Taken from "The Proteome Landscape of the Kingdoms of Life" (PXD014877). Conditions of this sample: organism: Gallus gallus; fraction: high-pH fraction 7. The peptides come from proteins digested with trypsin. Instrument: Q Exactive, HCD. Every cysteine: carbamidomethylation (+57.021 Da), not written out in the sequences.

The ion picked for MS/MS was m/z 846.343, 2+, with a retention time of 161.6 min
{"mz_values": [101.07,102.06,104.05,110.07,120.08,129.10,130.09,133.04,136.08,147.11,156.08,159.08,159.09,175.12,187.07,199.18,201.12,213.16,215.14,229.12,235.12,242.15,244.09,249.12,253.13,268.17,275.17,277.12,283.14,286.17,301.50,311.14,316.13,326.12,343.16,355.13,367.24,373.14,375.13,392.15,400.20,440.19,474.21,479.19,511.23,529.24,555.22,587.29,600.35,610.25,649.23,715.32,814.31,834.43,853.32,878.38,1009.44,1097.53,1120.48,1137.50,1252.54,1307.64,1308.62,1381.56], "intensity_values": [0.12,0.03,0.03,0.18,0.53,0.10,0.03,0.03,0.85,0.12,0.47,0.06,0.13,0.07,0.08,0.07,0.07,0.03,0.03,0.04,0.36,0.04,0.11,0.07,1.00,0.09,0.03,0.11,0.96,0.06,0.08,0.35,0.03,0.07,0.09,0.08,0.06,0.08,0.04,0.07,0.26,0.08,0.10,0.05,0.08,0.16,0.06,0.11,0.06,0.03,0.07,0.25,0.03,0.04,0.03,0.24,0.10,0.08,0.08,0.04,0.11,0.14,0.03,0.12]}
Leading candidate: YFEDQMYWEFPH
Confidence: 99%
Modified residues: none | Molecular formula: C82H98N16O22S | Intensity explained: 75% | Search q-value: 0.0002 | Measured neutral mass: 1690.671 Da | Termini: one end was not made by the enzyme | Order not fixed by the main ion series: Y1-F2, Q5-M6
Fragment ions: imm(Q) at 101.07, imm(E) at 102.06, imm(M) at 104.05, imm(H) at 110.07, imm(F) at 120.08, imm(Y) at 136.08, y1 at 156.08, imm(W) at 159.09, y2-H2O at 235.12, int(DQ) at 244.09, int(FE-CO) at 249.12, y2 at 253.13, int(FE) at 277.12, a2 at 283.14, b2 at 311.14, int(WE) at 316.13, int(EDQ-H2O) at 355.13, int(EDQ) at 373.14, int(DQM) at 375.13, int(FED) at 392.15, y3 at 400.20, b3 at 440.19, int(YWE) at 479.19, y4-H2O at 511.23, y4 at 529.24, b4 at 555.22, y5 at 715.32, b6 at 814.31, y6 at 878.38, y10 at 1381.56